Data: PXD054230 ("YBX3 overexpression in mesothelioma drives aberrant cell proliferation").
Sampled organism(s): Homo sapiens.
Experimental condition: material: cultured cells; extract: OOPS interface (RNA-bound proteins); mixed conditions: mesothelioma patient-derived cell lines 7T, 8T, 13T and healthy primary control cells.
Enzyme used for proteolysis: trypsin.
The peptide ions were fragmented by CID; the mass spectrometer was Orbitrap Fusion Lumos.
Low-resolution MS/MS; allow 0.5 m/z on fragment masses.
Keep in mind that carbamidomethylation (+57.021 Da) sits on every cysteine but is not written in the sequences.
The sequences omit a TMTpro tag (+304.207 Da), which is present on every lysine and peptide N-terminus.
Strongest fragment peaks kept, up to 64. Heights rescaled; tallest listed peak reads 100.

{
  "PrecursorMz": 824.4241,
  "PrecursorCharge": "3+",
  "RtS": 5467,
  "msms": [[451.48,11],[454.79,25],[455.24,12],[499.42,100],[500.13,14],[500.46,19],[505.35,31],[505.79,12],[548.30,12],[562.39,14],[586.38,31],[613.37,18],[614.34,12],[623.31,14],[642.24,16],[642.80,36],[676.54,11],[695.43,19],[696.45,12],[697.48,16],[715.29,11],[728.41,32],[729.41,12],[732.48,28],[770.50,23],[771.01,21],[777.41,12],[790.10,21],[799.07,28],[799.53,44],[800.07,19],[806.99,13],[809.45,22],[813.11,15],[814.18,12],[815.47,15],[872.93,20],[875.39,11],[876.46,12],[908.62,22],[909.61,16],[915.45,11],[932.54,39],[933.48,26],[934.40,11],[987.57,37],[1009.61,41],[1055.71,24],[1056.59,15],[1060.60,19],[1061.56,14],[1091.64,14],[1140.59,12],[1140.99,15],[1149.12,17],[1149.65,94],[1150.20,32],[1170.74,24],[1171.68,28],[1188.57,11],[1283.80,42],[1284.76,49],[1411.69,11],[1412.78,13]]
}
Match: GYAVNVFDIQQGFDNPQVR [99%]
Chemical formula: C105[13C]7H168N28[15N]2O33 | Calculated monoisotopic mass: 2470.2566 Da | Error: -2.5 ppm | Explained intensity: 43% | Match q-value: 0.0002 | Precursor neutral mass: 2470.250 Da
Identified fragments: 499.42 y4, 613.37 y5, 642.80 b9^2, 695.43 b4, 697.48 b10-18^2, 728.41 y6, 729.41 y6 isotope, 770.50 b11^2, 790.10 b12-18^2, 799.07 b12^2, 809.45 b5, 875.39 y7, 908.62 b6, 909.61 b6 isotope, 932.54 y8, 933.48 y8 isotope, 1055.71 b7 or y18^2, 1060.60 y9, 1061.56 y9 isotope, 1149.12 b18^2, 1170.74 b8, 1171.68 y10-17, 1188.57 y10, 1283.80 b9